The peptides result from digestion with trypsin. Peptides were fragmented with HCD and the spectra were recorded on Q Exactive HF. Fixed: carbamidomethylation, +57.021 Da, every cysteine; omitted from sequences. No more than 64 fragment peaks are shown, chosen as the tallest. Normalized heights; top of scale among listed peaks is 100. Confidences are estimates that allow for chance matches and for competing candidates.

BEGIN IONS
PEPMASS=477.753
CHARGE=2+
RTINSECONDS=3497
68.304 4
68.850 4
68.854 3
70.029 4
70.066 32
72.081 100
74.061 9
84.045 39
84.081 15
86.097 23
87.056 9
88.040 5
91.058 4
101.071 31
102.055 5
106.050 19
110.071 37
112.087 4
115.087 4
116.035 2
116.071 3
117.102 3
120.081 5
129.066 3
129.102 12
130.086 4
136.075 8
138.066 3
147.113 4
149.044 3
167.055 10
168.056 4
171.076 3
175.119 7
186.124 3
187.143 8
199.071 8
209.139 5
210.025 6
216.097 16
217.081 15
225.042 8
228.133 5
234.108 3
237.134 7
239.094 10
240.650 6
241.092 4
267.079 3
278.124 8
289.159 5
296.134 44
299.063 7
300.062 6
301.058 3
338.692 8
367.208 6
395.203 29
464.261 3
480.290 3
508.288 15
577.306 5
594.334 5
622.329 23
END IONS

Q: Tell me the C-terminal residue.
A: Residue: serine (S).

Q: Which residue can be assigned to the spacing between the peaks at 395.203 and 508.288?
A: Between the peaks lies a gap of 113.085, matching leucine or isoleucine (L/I), for which the residue mass is 113.084.

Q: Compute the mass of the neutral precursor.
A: It is 953.491 Da, since (m/z − 1.00728) × 2 gives that value.

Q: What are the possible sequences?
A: SAHVLNVQS [99%]

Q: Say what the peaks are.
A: 106.050: y1, 234.108: y2, 296.134: b3, 395.203: b4, 508.288: b5, 622.329: b6, 88.040: y1-18, 216.097: y2-18, 217.081: y2-17, 278.124: b3-18, 367.208: a4, 480.290: a5, 594.334: a6, 209.139: internal HV-28, 228.133: internal LN, 237.134: internal HV, 464.261: internal HVLN, 72.081: immonium V, 84.045: immonium Q-17, 86.097: immonium L/I, 87.056: immonium N, 101.071: immonium Q, 110.071: immonium H